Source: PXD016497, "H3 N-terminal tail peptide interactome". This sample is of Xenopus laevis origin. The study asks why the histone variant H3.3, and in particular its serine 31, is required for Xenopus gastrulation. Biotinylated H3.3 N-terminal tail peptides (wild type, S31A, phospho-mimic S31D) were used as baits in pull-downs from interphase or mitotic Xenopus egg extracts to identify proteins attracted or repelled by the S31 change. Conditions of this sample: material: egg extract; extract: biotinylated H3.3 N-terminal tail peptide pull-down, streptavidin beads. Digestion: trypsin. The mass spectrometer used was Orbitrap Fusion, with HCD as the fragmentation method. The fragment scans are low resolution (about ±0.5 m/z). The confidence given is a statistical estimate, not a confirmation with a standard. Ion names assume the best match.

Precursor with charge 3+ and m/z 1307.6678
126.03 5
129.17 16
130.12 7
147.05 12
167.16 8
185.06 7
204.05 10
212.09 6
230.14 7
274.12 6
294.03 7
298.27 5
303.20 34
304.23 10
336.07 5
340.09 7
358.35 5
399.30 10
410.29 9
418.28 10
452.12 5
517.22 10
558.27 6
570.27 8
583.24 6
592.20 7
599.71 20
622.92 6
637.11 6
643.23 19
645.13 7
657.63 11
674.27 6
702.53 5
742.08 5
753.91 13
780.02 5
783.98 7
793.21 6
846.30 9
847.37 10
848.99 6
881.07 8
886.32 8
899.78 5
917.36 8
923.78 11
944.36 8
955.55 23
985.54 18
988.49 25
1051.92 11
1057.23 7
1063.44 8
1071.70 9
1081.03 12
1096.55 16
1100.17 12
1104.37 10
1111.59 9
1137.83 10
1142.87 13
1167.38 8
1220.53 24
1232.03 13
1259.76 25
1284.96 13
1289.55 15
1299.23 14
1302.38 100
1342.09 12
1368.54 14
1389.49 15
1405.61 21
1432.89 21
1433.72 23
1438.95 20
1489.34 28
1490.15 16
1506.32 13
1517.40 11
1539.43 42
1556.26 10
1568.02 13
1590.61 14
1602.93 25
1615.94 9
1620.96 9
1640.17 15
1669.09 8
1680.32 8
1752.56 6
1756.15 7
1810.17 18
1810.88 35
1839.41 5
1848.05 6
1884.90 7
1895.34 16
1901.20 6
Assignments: {"a_1 or y_1-H2O": 129.17, "y_1": 147.05, "b_3-NH3": 298.27, "y_3": 303.20, "y_4": 418.28, "y_5": 517.22, "b_14 2+": 599.71, "b_7": 643.23, "b_19 2+": 881.07, "b_10": 886.32, "y_9": 944.36, "b_29 3+": 955.55, "b_11": 985.54, "b_22 2+": 1051.92, "y_20 2+": 1081.03, "b_28 2+": 1368.54, "b_29 2+": 1432.89, "b_30 2+": 1489.34, "b_32 2+": 1602.93, "y_32 2+": 1640.17, "b_35 2+": 1752.56, "b_36 2+": 1810.17}
Top hit: RGTGGVDTAAVGGVFDVSNADRLGFSEVELVQTVVDGVK 90%
Calculated monoisotopic mass: 3919.9916 Da
Matched intensity: 27%
Bond coverage: 14 of 38
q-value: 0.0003
Stretches of unproven order: R1-D7, T8-A10, G12-V14, F15-N19, A20-R22, L23-V28, V31-Q32, T33-V34, G37-V38